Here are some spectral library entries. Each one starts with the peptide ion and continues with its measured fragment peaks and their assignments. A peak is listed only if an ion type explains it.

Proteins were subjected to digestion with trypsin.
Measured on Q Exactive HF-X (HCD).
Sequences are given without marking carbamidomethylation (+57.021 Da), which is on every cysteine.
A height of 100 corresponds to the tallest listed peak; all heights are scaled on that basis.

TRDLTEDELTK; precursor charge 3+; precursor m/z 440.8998
102.057 ... 70 "imm E"
129.104 ... 92 "y1-H2O"
130.088 ... 33 "y1-NH3"
147.115 ... 64 "y1"
230.153 ... 27 "y2-H2O"
245.080 ... 26 "int ED"
248.164 ... 66 "y2"
294.158 ... 29 "y5-H2O++"
361.249 ... 33 "y3"
373.188 ... 93 "b3"
458.278 ... 28 "a4"
472.284 ... 16 "y4-H2O"
486.273 ... 100 "b4"
490.298 ... 27 "y4"
569.312 ... 52 "b5-H2O"
587.322 ... 41 "b5"
605.322 ... 75 "y5"
734.366 ... 60 "y6"
Match probability: 99%

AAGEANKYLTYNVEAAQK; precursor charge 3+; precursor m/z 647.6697
101.073 ... 23 "imm Q"
115.088 ... 65 "a2"
129.104 ... 51 "y1-H2O"
136.078 ... 100 "imm Y"
143.084 ... 60 "b2"
147.115 ... 25 "y1"
187.074 ... 23 "int GE"
200.106 ... 25 "b3"
346.214 ... 19 "y3"
417.252 ... 34 "y4"
546.296 ... 54 "y5"
645.369 ... 36 "y6"
759.409 ... 61 "y7"
805.395 ... 22 "b8"
900.464 ... 20 "b9-H2O"
918.480 ... 18 "b9"
922.474 ... 32 "y8"
1023.527 ... 30 "y9"
Match probability: 99%